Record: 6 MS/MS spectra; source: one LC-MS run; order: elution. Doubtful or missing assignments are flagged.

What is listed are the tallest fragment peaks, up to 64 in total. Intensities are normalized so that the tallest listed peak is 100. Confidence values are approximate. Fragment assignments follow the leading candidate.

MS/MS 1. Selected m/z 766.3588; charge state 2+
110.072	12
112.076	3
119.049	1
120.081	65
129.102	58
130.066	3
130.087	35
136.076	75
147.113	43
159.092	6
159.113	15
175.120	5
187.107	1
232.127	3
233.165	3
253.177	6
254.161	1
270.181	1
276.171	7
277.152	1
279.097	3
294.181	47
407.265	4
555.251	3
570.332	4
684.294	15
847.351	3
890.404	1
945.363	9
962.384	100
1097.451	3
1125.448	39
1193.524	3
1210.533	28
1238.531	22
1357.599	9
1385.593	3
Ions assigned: 147.113 is y1+ +K | 294.181 is y2+ +F | 407.265 is y3+ +L | 570.332 is y4+ +Y | 254.161 is b2+ +RP | 555.251 is b4+ +D[Carbamidomethyl]E | 684.294 is b5+ +E | 847.351 is b6+ +Y | 962.384 is b7+ +D | 1125.448 is b8+ +Y | 1238.531 is b9+ +L | 1385.593 is b10+ +F | 129.102 is y1-H2O+ | 130.087 is y1-NH3+ | 276.171 is y2-H2O+ | 277.152 is y2-NH3+ | 1357.599 is y10-H2O+ | 945.363 is b7-NH3+ | 1097.451 is a8+ | 1210.533 is a9+ | 279.097 is YD internal | 120.081 is immonium F | 136.076 is immonium Y
Candidate sequences:
1. RPD[Carbamidomethyl]EEYDYLFK (uncertain, 40%)
2. RPDE[Carbamidomethyl]EYDYLFK (outside chance, 30%)
These differ only in where the modification sits.
Neutral mass: 1530.703 Da

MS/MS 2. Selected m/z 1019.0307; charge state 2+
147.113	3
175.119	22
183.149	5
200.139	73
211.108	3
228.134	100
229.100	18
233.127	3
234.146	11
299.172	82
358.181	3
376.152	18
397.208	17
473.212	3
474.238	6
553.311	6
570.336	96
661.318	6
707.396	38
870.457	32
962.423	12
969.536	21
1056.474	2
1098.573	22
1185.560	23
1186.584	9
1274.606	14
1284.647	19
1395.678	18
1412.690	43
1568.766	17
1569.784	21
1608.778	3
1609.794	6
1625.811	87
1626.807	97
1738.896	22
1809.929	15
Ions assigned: 175.119 is y1+ +R | 570.336 is y5+ | 707.396 is y6+ +H | 870.457 is y7+ +Y | 969.536 is y8+ +V | 1098.573 is y9+ +E | 1284.647 is y10+ +E[Carbamidomethyl] | 1412.690 is y11+ +Q | 1568.766 is y13+ +GV | 1625.811 is y14+ +G | 1738.896 is y15+ +I | 1809.929 is y16+ +A | 228.134 is b2+ +NI | 299.172 is b3+ +A | 553.311 is y5-NH3+ | 1395.678 is y11-NH3+ | 1608.778 is y14-NH3+ | 211.108 is b2-NH3+ | 200.139 is a2+ | 1626.807 is y14+ iso1
Candidate sequences:
1. NIAIGGVQE[Carbamidomethyl]EVYHPNALR (probable, 85%)
Cleavages seen: 12 of 17
Neutral mass: 2036.047 Da
Stretches of unproven order: N1-I2, G6-V7, P14-L17

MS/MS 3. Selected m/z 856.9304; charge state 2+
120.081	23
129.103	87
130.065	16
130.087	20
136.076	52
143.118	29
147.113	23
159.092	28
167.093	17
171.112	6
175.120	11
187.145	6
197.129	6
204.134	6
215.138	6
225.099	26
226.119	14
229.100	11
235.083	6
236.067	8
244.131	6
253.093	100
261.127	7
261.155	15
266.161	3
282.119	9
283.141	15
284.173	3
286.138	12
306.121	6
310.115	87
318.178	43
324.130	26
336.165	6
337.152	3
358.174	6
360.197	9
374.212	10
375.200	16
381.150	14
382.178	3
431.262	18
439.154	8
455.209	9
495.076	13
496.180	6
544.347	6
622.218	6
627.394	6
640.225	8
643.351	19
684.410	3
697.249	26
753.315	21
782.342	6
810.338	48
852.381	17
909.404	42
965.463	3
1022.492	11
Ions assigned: 147.113 is y1+ +K | 261.155 is y2+ +N | 318.178 is y3+ +G | 431.262 is y4+ +I | 544.347 is y5+ +L | 253.093 is b2+ +DH | 324.130 is b3+ +A | 496.180 is b4+ +D[Carbamidomethyl] | 697.249 is b6+ +SN | 810.338 is b7+ +I | 909.404 is b8+ +V | 455.209 is b8++ | 1022.492 is b9+ +I | 129.103 is y1-H2O+ | 130.087 is y1-NH3+ | 244.131 is y2-NH3+ | 235.083 is b2-H2O+ | 306.121 is b3-H2O+ | 225.099 is a2+ | 782.342 is a7+ | 143.118 is IG-CO internal | 171.112 is IG internal | 261.127 is IM[Oxidation] internal | 360.197 is VIM[Oxidation] internal | 374.212 is IM[Oxidation]L internal | 381.150 is HAD[Carbamidomethyl] internal
Candidate sequences:
1. DHAD[Carbamidomethyl]SNIVIM[Oxidation]LIGNK (uncertain, 40%)
Neutral mass: 1711.846 Da

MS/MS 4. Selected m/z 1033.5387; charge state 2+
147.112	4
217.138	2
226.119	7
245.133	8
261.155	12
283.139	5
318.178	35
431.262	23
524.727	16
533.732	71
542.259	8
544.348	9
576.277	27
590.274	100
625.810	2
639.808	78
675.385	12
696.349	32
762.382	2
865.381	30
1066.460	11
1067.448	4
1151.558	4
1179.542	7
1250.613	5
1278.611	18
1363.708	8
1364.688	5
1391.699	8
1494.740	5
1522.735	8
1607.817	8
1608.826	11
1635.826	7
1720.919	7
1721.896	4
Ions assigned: 147.112 is y1+ +K | 261.155 is y2+ +N | 318.178 is y3+ +G | 431.262 is y4+ +I | 544.348 is y5+ +L | 675.385 is y6+ +M | 542.259 is b4+ | 865.381 is b7+ +HAD | 1066.460 is b9+ +SN | 533.732 is b9++ | 1179.542 is b10+ +I | 590.274 is b10++ | 1278.611 is b11+ +V | 639.808 is b11++ | 1391.699 is b12+ +I | 696.349 is b12++ | 1522.735 is b13+ +M | 1635.826 is b14+ +L | 524.727 is b9-H2O++ | 1250.613 is a11+ | 1494.740 is a13+ | 1607.817 is a14+ | 217.138 is IM-CO internal | 245.133 is IM internal | 1608.826 is a14+ iso1
Candidate sequences:
1. [Formyl]-ELRDHADSNIVIMLIGNK (uncertain, 50%)
Neutral mass: 2065.063 Da

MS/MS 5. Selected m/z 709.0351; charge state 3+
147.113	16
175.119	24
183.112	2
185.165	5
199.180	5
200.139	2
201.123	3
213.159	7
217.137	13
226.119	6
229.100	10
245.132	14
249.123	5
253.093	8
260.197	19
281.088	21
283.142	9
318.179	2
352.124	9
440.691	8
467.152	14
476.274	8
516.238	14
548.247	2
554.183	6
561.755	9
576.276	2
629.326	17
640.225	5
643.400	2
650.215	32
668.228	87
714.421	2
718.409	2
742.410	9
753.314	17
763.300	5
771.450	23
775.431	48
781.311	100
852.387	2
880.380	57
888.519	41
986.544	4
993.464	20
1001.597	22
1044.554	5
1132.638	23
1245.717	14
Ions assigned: 147.113 is y1+ +K | 260.197 is y2+ +L | 476.274 is y4+ +TD | 718.409 is y6+ +NK | 775.431 is y7+ +G | 888.519 is y8+ +I | 1001.597 is y9+ +L | 1132.638 is y10+ +M | 1245.717 is y11+ +I | 281.088 is b2+ +[Formyl]-DH | 352.124 is b3+ +A | 467.152 is b4+ +D | 554.183 is b5+ +S | 668.228 is b6+ +N | 781.311 is b7+ +I | 880.380 is b8+ +V | 440.691 is b8++ | 993.464 is b9+ +I | 650.215 is b6-H2O+ | 763.300 is b7-H2O+ | 253.093 is a2+ | 753.314 is a7+ | 852.387 is a8+ | 185.165 is IV-CO internal | 213.159 is IV internal | 217.137 is IM-CO internal | 245.132 is IM internal
Candidate sequences:
1. [Formyl]-DHADSNIVIMLIGNKTDLK (probable, 90%)
Cleavages seen: 15 of 18
Neutral mass: 2124.083 Da
Stretches of unproven order: D1-H2, N14-K15, T16-D17

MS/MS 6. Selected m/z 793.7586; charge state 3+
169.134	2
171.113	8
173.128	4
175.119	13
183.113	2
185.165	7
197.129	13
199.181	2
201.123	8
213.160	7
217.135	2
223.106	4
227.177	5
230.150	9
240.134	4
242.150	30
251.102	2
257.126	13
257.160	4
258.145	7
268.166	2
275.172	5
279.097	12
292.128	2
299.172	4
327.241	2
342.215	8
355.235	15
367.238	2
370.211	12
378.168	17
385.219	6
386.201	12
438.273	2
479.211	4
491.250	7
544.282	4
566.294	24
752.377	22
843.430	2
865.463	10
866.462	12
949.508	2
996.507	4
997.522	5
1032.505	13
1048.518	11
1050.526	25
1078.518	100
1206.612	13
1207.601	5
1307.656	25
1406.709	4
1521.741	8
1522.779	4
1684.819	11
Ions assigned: 175.119 is y1+ +R | 1078.518 is y9+ | 1206.612 is y10+ +K | 1307.656 is y11+ +T | 1684.819 is y14+ +YDV | 242.150 is b3+ +GAL | 299.172 is b4+ +G | 370.211 is b5+ +A | 752.377 is y13-H2O++ | 342.215 is a5+ | 171.113 is LG internal | 173.128 is VT-CO internal | 183.113 is VT-H2O internal | 185.165 is LV-CO internal | 199.181 is LL-CO internal | 201.123 is VT internal | 213.160 is LV internal | 227.177 is LL internal | 230.150 is TK internal | 251.102 is YD-CO internal | 279.097 is YD internal | 355.235 is LGAL internal | 378.168 is VYD internal | 479.211 is YDVT internal | 491.250 is LVYD internal
Candidate sequences:
1. GALGALLVYDVTKPTTFENVS[Formyl]R (outside chance, 20%)
2. GALGALLVYDVTKPT[Formyl]TFENVSR (outside chance, 5%)
3. GALGALLVYDVTKPTT[Formyl]FENVSR (outside chance, 5%)
These differ only in where the modification sits.
Neutral mass: 2378.254 Da

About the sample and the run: Sample organism: Arabidopsis thaliana. The study sought candidate interactors of post-Golgi Rab GTPases in Arabidopsis roots. GFP-tagged RAB-A5c, RAB-A2a and RAB-G3f were pulled down with anti-GFP beads from crosslinked microsomes, with untagged wild-type Col-0 plants as control, about three replicates per line. Interactor lists were ranked by comparing the proteomes. Sample details: strain: Col-0; material: roots; treatment: naphthyl acetic acid; dose: 5 µM; time: 3 days after treatment (17 days growth); medium: 0.3x Murashige and Skoog, 1% sucrose, liquid; extract: anti-GFP co-immunoprecipitation of crosslinked microsomes. Proteolysis was carried out with trypsin. The instrument in this experiment was Q Exactive.